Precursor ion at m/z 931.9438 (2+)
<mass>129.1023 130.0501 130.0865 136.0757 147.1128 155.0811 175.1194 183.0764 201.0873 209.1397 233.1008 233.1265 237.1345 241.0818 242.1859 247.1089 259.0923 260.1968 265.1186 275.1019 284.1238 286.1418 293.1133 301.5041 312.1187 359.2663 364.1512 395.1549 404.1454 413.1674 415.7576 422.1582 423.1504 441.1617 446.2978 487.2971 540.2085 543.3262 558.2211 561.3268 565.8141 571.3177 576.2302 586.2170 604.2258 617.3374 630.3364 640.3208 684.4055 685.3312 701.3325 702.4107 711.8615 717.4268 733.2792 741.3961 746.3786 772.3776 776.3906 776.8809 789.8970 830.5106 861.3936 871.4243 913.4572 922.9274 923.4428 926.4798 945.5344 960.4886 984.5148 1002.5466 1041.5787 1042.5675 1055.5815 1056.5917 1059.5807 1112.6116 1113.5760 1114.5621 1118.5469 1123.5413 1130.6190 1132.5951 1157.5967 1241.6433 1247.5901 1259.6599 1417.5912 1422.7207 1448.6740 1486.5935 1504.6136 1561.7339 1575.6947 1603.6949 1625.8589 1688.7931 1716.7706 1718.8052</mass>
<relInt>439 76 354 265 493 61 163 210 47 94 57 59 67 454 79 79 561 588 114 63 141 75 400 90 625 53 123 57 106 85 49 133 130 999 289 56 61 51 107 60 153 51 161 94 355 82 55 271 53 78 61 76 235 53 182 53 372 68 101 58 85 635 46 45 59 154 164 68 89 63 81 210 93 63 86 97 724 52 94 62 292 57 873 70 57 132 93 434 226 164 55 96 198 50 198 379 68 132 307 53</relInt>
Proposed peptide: (pyro)-QAEEYEAGGDLRDSVLK
How sure: confident
Modifications: cyclisation to pyroglutamate on the N-terminus | Molecular formula: C79H123N21O31 | Error: +2.0 ppm | Share of listed intensity explained: 75% | Bond coverage: 15 of 16 | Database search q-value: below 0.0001 | Source protein: M48 family metallopeptidase (OGH68_11715, A0ABY6I8A6) | Residues: 229-245 | Taxon: Streptomyces peucetius
Ion assignments: 129.1023 y1-H2O; 130.0865 y1-NH3; 136.0757 immonium Y; 147.1128 y1; 155.0811 a2; 183.0764 b2; 201.0873 int. AE; 241.0818 int. EE-H2O; 242.1859 y2-H2O; 259.0923 int. EE; 260.1968 y2; 265.1186 int. EY-CO; 275.1019 int. EY-H2O; 284.1238 a3; 286.1418 int. GDL; 293.1133 int. EY; 312.1187 b3; 359.2663 y3; 364.1512 int. YEA; 404.1454 int. EEY-H2O; 413.1674 a4; 422.1582 int. EEY; 423.1504 b4-H2O; 441.1617 b4; 446.2978 y4; 561.3268 y5; 565.8141 y11 2+; 576.2302 a5; 586.2170 b5-H2O; 604.2258 b5; 630.3364 y12 2+; 711.8615 y13 2+; 717.4268 y6; 776.3906 y14 2+; 830.5106 y7; 922.9274 precursor-H2O 2+; 945.5344 y8; 1002.5466 y9; 1041.5787 y10-H2O; 1059.5807 y10; 1112.6116 y11-H2O; 1130.6190 y11; 1241.6433 y12-H2O; 1259.6599 y12; 1417.5912 b13; 1422.7207 y13; 1486.5935 b14-H2O; 1504.6136 b14; 1575.6947 a15; 1603.6949 b15; 1716.7706 b16

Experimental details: The analysed material came from Streptomyces peucetius subsp. caesius. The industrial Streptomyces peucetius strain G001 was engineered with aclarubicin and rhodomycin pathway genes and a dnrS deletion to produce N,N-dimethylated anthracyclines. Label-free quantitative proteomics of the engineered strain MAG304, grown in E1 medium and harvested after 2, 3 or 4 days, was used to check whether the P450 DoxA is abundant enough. Cleaved with trypsin. MS2 spectra: HCD, acquired on Q Exactive HF.